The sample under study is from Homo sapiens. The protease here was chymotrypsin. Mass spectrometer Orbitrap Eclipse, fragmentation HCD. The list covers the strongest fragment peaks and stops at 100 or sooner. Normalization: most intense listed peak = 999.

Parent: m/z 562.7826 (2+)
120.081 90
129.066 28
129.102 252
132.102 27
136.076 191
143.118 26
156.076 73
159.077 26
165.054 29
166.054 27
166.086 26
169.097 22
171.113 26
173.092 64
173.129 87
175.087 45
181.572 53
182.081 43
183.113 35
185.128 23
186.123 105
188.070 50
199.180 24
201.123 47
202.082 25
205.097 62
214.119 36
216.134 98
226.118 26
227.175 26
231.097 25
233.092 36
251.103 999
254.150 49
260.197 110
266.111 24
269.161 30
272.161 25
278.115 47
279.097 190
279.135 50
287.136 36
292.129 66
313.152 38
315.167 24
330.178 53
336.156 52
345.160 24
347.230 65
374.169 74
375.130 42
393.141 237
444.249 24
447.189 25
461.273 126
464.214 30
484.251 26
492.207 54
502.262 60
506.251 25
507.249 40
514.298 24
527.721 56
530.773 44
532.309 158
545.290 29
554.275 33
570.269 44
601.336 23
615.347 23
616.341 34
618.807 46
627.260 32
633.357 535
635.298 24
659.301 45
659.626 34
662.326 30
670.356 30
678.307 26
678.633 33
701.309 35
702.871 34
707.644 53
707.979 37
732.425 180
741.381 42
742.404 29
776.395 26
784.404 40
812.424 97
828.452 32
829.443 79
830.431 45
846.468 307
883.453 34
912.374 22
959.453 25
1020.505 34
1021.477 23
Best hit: DYNVTANSKL (99%)
Chemical formula: C48H77N13O18 | Calculated monoisotopic mass: 1123.5510 Da | Precursor mass error: -0.3 ppm | Bond coverage: 8 of 9 | Source protein: L-lactate dehydrogenase A chain (LDHA, P00338) | Peptide ends: one end was not made by the enzyme
Fragment assignments: y1 at 132.102; y2 at 260.197; y3 at 347.230; y4 at 461.273; y5 at 532.309; y6 at 633.357; y7 at 732.425; y8 at 846.468; b2 at 279.097; b3 at 393.141; b4 at 492.207; y4-NH3 at 444.249; y5-H2O at 514.298; y6-H2O at 615.347; y8-H2O at 828.452; y8-NH3 at 829.443; b3-H2O at 375.130; a2 at 251.103; a4 at 464.214; p-NH3++ at 554.275; internal TA at 173.092; internal VT-CO at 173.129; internal VT-H2O at 183.113; internal NV-CO at 186.123; internal VT at 201.123; internal NS at 202.082; internal NV at 214.119; internal SK at 216.134; internal VTA-H2O at 254.150; internal VTA at 272.161; internal YN at 278.115; internal TAN at 287.136; internal NVT at 315.167; internal NSK at 330.178; internal TANS at 374.169; immonium Y at 136.076